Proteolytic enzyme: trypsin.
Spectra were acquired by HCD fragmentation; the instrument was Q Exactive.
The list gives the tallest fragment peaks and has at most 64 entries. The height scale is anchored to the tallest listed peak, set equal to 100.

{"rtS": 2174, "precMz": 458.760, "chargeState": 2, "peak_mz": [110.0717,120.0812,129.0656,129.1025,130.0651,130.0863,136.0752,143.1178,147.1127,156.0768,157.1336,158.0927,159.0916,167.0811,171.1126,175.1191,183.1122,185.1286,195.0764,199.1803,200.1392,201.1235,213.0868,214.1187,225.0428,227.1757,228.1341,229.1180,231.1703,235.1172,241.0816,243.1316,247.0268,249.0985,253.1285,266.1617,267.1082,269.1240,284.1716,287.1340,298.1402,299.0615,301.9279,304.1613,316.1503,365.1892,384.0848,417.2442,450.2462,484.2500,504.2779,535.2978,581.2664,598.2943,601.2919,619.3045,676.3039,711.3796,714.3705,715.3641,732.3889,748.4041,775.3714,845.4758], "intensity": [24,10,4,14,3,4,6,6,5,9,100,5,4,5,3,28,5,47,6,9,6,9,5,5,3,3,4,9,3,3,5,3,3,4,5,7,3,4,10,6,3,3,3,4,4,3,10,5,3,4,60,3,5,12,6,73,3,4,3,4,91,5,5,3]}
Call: ALLDSLER
Assignment confidence: 0.99
PTMs: none
Formula: C39H69N11O14
Calculated monoisotopic mass: 915.5025 Da
Bonds covered: 7 of 7
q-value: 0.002
Neutral mass: 915.505 Da
Matched peaks: 157.1336 -> a2, 158.0927 -> y1-NH3, 175.1191 -> y1, 183.1122 -> internal-SL-H2O, 185.1286 -> b2, 199.1803 -> internal-LL-CO, 201.1235 -> internal-SL, 227.1757 -> internal-LL, 229.1180 -> internal-LD, 243.1316 -> internal-LE, 287.1340 -> y2-NH3, 298.1402 -> internal-LDS-H2O, 304.1613 -> y2, 316.1503 -> internal-LDS, 417.2442 -> y3, 450.2462 -> precursor-NH3(2+), 504.2779 -> y4, 601.2919 -> y5-H2O, 619.3045 -> y5, 715.3641 -> y6-NH3, 732.3889 -> y6, 845.4758 -> y7